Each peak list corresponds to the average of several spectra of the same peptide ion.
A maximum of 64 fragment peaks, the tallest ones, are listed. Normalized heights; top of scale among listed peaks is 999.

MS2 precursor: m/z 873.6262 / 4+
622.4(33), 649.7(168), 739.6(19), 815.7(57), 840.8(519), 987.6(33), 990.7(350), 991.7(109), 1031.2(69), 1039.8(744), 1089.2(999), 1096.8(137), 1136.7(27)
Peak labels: {"1089.2": "y19++", "987.6": "b9", "622.4": "y17-H3PO4+++", "990.7": "y18-H3PO4++", "1096.8": "y20-H3PO4++", "1136.7": "y20-H2O++"}
ID: KNSSNNNNNNTIVDIS[Phospho]DGDYTNDEEGTNKPK
Confidence in the match: 25%
Could also be: KNSSNNNNNNTIVDISDGDYTNDEEGT[Phospho]NKPK (10%); KNSSNNNNNNTIVDISDGDYT[Phospho]NDEEGTNKPK (10%); KNSSNNNNNNTIVDISDGDY[Phospho]TNDEEGTNKPK (5%); something else (50%)
The peaks do not settle the modification site.

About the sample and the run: The sample comes from Plasmodium falciparum. These are CID spectra. Expect fragment mass errors of up to 0.5 m/z.